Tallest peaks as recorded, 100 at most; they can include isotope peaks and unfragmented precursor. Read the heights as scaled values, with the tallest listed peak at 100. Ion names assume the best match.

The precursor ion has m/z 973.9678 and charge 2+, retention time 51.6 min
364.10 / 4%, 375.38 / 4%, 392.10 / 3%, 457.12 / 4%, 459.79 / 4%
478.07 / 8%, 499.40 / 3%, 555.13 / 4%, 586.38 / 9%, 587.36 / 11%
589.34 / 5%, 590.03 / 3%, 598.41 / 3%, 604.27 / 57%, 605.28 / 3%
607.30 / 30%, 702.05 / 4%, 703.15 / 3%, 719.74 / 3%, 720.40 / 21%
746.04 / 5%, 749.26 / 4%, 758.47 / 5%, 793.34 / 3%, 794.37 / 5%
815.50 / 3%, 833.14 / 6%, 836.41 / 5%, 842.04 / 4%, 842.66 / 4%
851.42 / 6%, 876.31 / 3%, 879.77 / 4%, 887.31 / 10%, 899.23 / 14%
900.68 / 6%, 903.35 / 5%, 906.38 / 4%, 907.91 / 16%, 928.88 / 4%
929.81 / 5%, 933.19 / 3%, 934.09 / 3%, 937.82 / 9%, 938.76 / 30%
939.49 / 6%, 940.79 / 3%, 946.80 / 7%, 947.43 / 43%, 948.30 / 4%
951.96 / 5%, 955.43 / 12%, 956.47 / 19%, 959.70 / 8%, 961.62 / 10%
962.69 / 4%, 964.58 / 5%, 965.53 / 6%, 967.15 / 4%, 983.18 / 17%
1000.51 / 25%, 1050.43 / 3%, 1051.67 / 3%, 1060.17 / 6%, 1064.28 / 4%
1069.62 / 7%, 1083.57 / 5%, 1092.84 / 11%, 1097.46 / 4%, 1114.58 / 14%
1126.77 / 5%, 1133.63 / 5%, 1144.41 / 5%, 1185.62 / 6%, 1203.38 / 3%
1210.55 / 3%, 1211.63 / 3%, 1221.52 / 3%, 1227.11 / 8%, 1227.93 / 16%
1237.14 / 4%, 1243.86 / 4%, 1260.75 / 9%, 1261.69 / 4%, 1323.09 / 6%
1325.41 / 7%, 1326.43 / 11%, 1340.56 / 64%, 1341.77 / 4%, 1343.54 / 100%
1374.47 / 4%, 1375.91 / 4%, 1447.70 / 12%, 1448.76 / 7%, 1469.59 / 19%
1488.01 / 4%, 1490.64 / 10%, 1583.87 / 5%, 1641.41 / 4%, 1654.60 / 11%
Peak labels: {"364.10": "y3+", "457.12": "b4+", "478.07": "y4+", "586.38": "b5-H2O+", "587.36": "b5-NH3+", "604.27": "b5+", "605.28": "b5+ isotope", "607.30": "y5+", "720.40": "y6+", "758.47": "b7+", "887.31": "b8+", "947.43": "y8+", "948.30": "y8+ isotope", "1000.51": "b9+", "1097.46": "b10-NH3+", "1114.58": "b10+", "1210.55": "b11-NH3+", "1326.43": "y12-NH3+", "1340.56": "b12+", "1343.54": "y12+", "1469.59": "b13+", "1490.64": "y13+", "1583.87": "b14+", "1654.60": "b15+"}
ID: ITQNFPGEINLIENAC(+57.02)N
Confidence in the match: 99%
Other contenders: nothing close
Calculated mass: 1945.9204 Da; Precursor mass error: +0.3 ppm; Intensity explained: 50%; Backbone bonds with an ion: 11 of 16; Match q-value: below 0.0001; Measured neutral mass: 1945.921 Da; Order not shown by the fragments: I1-N4, P6-G7, C16-N17

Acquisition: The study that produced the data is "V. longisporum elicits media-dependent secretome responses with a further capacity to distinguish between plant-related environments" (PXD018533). The sample originates from Verticillium longisporum. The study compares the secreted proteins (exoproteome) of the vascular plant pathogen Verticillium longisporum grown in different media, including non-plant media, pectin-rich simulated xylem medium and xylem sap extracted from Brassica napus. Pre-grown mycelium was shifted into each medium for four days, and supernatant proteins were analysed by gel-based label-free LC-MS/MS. Conditions of this sample: strain: Vl43; material: culture supernatant (exoproteome); medium: simulated xylem medium; time: 4 days in test medium after 4 days pre-culture. Protease used: trypsin. Acquisition: CID on LTQ Orbitrap Velos. Fragments were measured at unit resolution, so match them within 0.5 m/z.